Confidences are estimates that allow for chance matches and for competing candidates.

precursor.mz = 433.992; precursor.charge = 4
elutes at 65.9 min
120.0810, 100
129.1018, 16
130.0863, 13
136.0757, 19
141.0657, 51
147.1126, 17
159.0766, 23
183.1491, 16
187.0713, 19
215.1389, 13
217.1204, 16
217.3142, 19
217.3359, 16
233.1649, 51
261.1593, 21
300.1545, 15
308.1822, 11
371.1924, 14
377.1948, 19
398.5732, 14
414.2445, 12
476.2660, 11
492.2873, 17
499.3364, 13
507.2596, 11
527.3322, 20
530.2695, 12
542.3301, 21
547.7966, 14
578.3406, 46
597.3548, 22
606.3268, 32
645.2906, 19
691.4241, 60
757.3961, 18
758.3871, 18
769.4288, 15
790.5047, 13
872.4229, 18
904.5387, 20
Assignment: ADSTRNALNVLQRFK, 99%
Molecular formula: C74H125N25O23 | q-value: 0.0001 | From protein: Exocyst complex component 2 (Exoc2, Q9D4H1) | Protein's organism: Mus musculus | Measured neutral mass: 1731.939 Da
Annotation:
120.0810, 100 "immonium F"
129.1018, 16 "y1-H2O"
130.0863, 13 "y1-NH3"
136.0757, 19 "?"
141.0657, 51 "?"
147.1126, 17 "y1"
159.0766, 23 "a2"
183.1491, 16 "?"
187.0713, 19 "b2"
215.1389, 13 "?"
217.1204, 16 "?"
217.3142, 19 "?"
217.3359, 16 "?"
233.1649, 51 "?"
261.1593, 21 "?"
300.1545, 15 "?"
308.1822, 11 "?"
371.1924, 14 "?"
377.1948, 19 "?"
398.5732, 14 "?"
414.2445, 12 "?"
476.2660, 11 "?"
492.2873, 17 "?"
499.3364, 13 "?"
507.2596, 11 "?"
527.3322, 20 "?"
530.2695, 12 "?"
542.3301, 21 "?"
547.7966, 14 "?"
578.3406, 46 "y4"
597.3548, 22 "?"
606.3268, 32 "?"
645.2906, 19 "b6"
691.4241, 60 "y5"
757.3961, 18 "?"
758.3871, 18 "?"
769.4288, 15 "?"
790.5047, 13 "?"
872.4229, 18 "?"
904.5387, 20 "y7"

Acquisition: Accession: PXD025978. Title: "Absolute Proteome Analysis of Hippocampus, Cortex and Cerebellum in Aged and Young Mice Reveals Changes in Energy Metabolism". Taxonomy: Mus musculus. Cleavage enzyme: trypsin. Which instrument and fragmentation? Q Exactive HF and HCD.